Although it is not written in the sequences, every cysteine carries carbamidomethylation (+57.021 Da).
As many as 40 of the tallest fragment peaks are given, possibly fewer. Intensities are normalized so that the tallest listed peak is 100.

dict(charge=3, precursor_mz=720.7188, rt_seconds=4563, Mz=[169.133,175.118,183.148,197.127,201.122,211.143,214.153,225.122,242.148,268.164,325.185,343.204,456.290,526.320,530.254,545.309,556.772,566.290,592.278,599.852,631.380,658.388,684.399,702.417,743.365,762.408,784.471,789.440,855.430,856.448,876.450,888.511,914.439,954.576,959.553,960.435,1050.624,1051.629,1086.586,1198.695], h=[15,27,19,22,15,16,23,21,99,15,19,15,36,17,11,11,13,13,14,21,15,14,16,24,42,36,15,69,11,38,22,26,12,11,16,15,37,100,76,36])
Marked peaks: 175.118: y1 +R, 631.380: y5, 702.417: y6 +A, 789.440: y7 +S, 888.511: y8 +V, 959.553: y9 +A, 242.148: b2 +QL, 684.399: y6-H2O, 343.204: y6-NH3 2+, 225.122: b2-NH3, 855.430: b8-NH3, 556.772: b10-H2O 2+, 214.153: a2
Peptide: QLPPHEAVEEAAVSATELLR
Confidence: strong, 90%
Other candidates: none in contention
Modifications: none | Theoretical neutral mass: 2159.1222 Da | Precursor mass error: +5.7 ppm | Intensity explained: 35% | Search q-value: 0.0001 | Neutral mass: 2159.135 Da | Order taken from the database: Q1-L2, P3-A11, T16-L19

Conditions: The sample was obtained from Moorella thermoacetica ATCC 39073. Conditions of this sample: strain: ATCC 39073; material: spores; treatment: sporulation at 55 °C; medium: meat liver agar; extract: total spore protein extract. For digestion, trypsin was used. Fragmentation was carried out by HCD, with Exactive Plus as the instrument.